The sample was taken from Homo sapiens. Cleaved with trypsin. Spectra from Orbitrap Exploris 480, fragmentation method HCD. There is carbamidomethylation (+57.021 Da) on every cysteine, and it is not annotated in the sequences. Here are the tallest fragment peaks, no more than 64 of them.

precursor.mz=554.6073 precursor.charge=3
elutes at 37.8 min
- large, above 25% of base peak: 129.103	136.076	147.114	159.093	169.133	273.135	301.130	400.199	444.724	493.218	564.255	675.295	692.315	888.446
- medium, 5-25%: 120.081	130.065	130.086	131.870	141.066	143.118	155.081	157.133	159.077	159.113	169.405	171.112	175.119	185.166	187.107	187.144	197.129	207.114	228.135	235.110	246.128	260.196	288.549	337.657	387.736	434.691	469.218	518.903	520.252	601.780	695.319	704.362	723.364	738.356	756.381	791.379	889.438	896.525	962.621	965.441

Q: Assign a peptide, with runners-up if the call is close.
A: NWVSVTSPVQASACR
Probability correct: 0.99

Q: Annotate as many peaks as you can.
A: 141.066 (AS-18 internal), 159.077 (AS internal), 159.093 (imm(W)), 159.113 (VS-28 internal), 169.133 (PV-28 internal), 175.119 (y1), 187.107 (VS internal), 197.129 (PV internal), 228.135 (VQ internal), 273.135 (a2), 301.130 (b2), 337.657 (y6-18^2), 400.199 (b3), 444.724 (y8^2), 469.218 (b4-18), 493.218 (y4), 564.255 (y5), 675.295 (y6-17), 692.315 (y6), 756.381 (b7-18), 791.379 (y7), 888.446 (y8)

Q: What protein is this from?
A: Pancreatic secretory granule membrane major glycoprotein GP2 (GP2, P55259), residues 271 to 285.

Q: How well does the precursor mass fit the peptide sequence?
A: A theoretical m/z of 554.6070 puts the error at +0.6 ppm.

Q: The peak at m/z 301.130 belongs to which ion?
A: That's b2 at m/z 301.130, in other words the first 2 residues (NW), charge 1+.

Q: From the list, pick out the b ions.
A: b2 and b3.